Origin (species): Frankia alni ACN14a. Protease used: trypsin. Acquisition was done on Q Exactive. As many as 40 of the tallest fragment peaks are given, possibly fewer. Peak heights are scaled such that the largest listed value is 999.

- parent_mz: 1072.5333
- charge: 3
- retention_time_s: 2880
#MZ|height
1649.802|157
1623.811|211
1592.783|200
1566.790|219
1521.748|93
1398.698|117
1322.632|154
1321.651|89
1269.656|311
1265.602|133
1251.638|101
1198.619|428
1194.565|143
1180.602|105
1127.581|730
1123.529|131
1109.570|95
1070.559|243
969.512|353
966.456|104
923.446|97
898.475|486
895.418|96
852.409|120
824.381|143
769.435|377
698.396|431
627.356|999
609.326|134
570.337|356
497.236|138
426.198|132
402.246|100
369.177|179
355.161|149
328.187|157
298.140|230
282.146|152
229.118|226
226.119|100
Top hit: EVVPTTPTGPAEAAEAAGPAEAAGTAEAAGPAGAVR - very high, 99%
PTMs: none
Calculated monoisotopic mass: 3214.5742 Da
Mass error: +1.2 ppm
Intensity explained: 83%
Bond coverage: 17 of 35
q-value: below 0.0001
Neutral mass: 3214.578 Da
Peak annotations: y4 at 402.246, y6 at 570.337, y7 at 627.356, y8 at 698.396, y9 at 769.435, y10 at 898.475, y11 at 969.512, y12 at 1070.559, y13 at 1127.581, y14 at 1198.619, y15 at 1269.656, y16 at 1398.698, y18 at 1566.790, y19 at 1623.811, b2 at 229.118, b3 at 328.187, b16 at 1521.748, b17 at 1592.783, b18 at 1649.802, y13-H2O at 1109.570, y14-H2O at 1180.602, y15-H2O at 1251.638, b6-H2O at 609.326, internal GPA at 226.119, internal PAE at 298.140, internal GPAE at 355.161, internal PAEA at 369.177, internal PAEAAG at 497.236